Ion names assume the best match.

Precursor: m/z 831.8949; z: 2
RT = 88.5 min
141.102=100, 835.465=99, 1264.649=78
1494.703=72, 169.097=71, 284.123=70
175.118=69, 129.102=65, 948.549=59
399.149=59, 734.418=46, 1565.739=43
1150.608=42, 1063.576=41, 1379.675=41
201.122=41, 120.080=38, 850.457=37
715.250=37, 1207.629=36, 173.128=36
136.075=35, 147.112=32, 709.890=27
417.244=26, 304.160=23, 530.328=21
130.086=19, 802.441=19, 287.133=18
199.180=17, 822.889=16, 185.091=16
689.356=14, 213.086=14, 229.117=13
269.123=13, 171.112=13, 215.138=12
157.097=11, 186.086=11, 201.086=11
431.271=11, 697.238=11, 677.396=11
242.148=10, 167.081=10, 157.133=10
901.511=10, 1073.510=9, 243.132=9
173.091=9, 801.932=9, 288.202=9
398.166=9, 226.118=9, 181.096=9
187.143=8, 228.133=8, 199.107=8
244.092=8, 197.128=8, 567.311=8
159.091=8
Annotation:
175.118,y1 +R
304.160,y2 +E
417.244,y3 +I
530.328,y4 +I
677.396,y5 +F
734.418,y6 +G
835.465,y7 +T
948.549,y8 +I
1063.576,y9 +D
1150.608,y10 +S
1207.629,y11 +G
1264.649,y12 +G
1379.675,y13 +D
1494.703,y14 +D
1565.739,y15 +A
169.097,b2 +PA
284.123,b3 +D
399.149,b4 +D
715.250,b8
287.133,y2-NH3
697.238,b8-H2O
141.102,a2
822.889,precursor-H2O++
187.143,internal IT-CO
197.128,internal IT-H2O
201.122,internal DI-CO
215.138,internal IT
229.117,internal DI
243.132,internal IE
120.080,immonium F
Likeliest peptide: PADDGGSDITGFIIER (very high, 99%)
Elemental formula: C71H111N19O27 | Calculated mass: 1661.7897 Da | Share of listed intensity explained: 69% | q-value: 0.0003 | Species: Mus musculus | Observed mass: 1661.775 Da | Peptide ends: one end was not made by the enzyme | Residues the ladder does not order: none

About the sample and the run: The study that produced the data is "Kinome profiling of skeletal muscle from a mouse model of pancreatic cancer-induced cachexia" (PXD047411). The origin of the sample is Mus musculus. Sample conditions: strain: C57BL/6J; material: quadriceps muscle; extract: multiplexed kinase inhibitor bead enrichment. The proteins were cleaved with trypsin. Spectra were acquired by HCD fragmentation; the instrument was Q Exactive HF.